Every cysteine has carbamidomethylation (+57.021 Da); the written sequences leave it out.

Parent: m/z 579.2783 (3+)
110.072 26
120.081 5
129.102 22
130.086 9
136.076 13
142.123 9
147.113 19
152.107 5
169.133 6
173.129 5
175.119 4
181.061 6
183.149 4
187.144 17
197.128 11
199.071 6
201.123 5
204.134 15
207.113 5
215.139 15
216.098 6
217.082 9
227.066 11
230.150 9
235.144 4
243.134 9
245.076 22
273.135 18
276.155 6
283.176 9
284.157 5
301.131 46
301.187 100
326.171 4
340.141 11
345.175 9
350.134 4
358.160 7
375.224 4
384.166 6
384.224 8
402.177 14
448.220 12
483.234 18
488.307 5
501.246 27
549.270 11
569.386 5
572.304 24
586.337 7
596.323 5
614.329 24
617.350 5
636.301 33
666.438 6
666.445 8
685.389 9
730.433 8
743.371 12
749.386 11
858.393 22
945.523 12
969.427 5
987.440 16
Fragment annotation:
  147.113 y1 +K
  204.134 y2 +G
  301.187 y3 +P
  448.220 y4 +M[Oxidation]
  549.270 y5 +T
  636.301 y6 +S
  749.386 y7 +L
  301.131 b2 +HY
  402.177 b3 +T
  501.246 b4 +V
  614.329 b5 +L
  743.371 b6 +E
  858.393 b7 +D
  987.440 b8 +E
  129.102 y1-H2O
  130.086 y1-NH3
  283.176 y3-H2O
  284.157 y3-NH3
  384.224 y4-CH4SO
  572.304 y6-CH4SO
  685.389 y7-CH4SO
  384.166 b3-H2O
  483.234 b4-H2O
  596.323 b5-H2O
  969.427 b8-H2O
  273.135 a2
  586.337 a5
  173.129 int(TV-CO)
  201.123 int(TV)
  215.139 int(LE-CO)
  217.082 int(ED-CO)
  227.066 int(ED-H2O)
  243.134 int(LE)
  245.076 int(ED)
  358.160 int(LED)
  110.072 immonium H
  136.076 immonium Y
Interpretation: HYTVLEDELSTM[Oxidation]PGK
Est. probability: 99%
Mods: oxidation on M12; Chemical formula: C75H118N18O27S; Theoretical neutral mass: 1734.8135 Da; Explained intensity: 77%; Bonds covered: 13 of 14; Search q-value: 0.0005; Observed mass: 1734.813 Da; Residues whose order the peaks leave open: H1-Y2

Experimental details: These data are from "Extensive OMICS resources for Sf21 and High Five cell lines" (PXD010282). Organisms in this study: Spodoptera frugiperda and Trichoplusia ni. The sample: strain: Sf21; material: cells; extract: tryptic peptides, high pH reversed-phase prefractionated; method: MaxQuant Andromeda peak list, HCD FTMS. Digested with trypsin. Note that fragments of known charge are reported as if singly charged.